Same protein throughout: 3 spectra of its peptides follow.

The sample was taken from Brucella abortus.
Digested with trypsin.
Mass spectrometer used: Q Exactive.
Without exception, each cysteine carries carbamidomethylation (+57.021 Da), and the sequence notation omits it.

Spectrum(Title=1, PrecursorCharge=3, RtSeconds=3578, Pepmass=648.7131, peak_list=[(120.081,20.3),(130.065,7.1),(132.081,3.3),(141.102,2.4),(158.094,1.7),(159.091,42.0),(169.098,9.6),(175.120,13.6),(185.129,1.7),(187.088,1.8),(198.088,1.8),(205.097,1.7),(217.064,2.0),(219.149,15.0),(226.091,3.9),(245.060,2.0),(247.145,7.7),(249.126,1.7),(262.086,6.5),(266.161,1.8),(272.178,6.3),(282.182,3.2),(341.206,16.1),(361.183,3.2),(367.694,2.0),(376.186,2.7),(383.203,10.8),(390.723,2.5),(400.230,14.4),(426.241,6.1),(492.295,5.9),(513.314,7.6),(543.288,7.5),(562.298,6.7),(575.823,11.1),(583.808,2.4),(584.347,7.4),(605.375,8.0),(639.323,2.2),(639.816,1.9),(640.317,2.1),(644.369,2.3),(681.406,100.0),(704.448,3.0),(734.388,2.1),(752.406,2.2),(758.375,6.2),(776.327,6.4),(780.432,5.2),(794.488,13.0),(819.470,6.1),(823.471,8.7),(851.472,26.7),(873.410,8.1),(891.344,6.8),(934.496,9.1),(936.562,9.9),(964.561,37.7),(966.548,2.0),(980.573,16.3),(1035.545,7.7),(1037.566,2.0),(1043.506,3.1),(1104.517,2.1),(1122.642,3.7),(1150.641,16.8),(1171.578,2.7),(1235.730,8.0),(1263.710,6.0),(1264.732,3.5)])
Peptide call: IVRPEGQAIWLPALPQR
Conf.: 0.99
Annotation:
  141.102 PA-CO internal
  158.094 y1-NH3
  159.091 W immonium
  169.098 PA internal
  175.120 y1
  185.129 AI internal
  282.182 LPA internal
  341.206 y6 2+
  383.203 y3-NH3
  390.723 b7 2+
  400.230 y3
  426.241 b8 2+
  513.314 y4
  575.823 b10 2+
  584.347 y5
  681.406 y6
  780.432 b7
  794.488 y7
  851.472 b8
  936.562 a9
  964.561 b9
  980.573 y8
  1122.642 a10
  1150.641 b10
  1235.730 a11
  1263.710 b11

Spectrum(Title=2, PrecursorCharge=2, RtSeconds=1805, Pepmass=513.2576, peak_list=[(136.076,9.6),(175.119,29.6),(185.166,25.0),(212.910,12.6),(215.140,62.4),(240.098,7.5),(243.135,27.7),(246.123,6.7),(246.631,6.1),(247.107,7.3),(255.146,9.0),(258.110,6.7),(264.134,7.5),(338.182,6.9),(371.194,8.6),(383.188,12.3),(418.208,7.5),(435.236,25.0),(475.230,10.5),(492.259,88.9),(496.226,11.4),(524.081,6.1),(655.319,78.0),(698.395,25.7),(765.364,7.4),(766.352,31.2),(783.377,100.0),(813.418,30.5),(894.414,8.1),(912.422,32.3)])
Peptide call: LEQYGPYR
Conf.: 0.99
Annotation:
  136.076 Y immonium
  175.119 y1
  215.140 a2
  240.098 EQ-H2O internal
  243.135 b2
  246.631 y4 2+
  258.110 EQ internal
  338.182 y2
  371.194 b3
  418.208 y3-NH3
  435.236 y3
  475.230 y4-NH3
  492.259 y4
  655.319 y5
  766.352 y6-NH3
  783.377 y6
  894.414 y7-H2O
  912.422 y7

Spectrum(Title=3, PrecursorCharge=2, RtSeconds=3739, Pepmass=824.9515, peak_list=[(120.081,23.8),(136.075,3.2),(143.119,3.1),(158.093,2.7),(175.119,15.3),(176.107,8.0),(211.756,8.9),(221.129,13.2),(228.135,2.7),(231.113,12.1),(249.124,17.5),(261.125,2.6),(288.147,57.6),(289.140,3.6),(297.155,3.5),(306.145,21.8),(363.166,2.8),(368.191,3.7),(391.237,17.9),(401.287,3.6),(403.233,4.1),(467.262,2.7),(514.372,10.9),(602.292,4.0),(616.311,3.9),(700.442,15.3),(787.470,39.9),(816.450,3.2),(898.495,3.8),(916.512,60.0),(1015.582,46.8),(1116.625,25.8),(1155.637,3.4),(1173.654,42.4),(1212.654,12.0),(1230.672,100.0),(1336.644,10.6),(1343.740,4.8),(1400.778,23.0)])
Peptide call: FTGLGGTVESGELILR
Conf.: 0.99
Annotation:
  120.081 F immonium
  158.093 y1-NH3
  175.119 y1
  221.129 a2
  228.135 GLG internal
  231.113 b2-H2O
  249.124 b2
  306.145 b3
  401.287 y3
  514.372 y4
  616.311 b7-H2O
  700.442 y6
  787.470 y7
  898.495 y8-H2O
  916.512 y8
  1015.582 y9
  1116.625 y10
  1155.637 y11-H2O
  1173.654 y11
  1212.654 y12-H2O
  1230.672 y12
  1400.778 y14

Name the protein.
SAM dependent methyltransferase, hypothetical (BruAb1_0147, Q57FM5).

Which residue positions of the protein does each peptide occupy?
LEQYGPYR (105-112), IVRPEGQAIWLPALPQR (113-129), FTGLGGTVESGELILR (343-358).

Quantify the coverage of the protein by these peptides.
Coverage = 41/381 residues = 11%.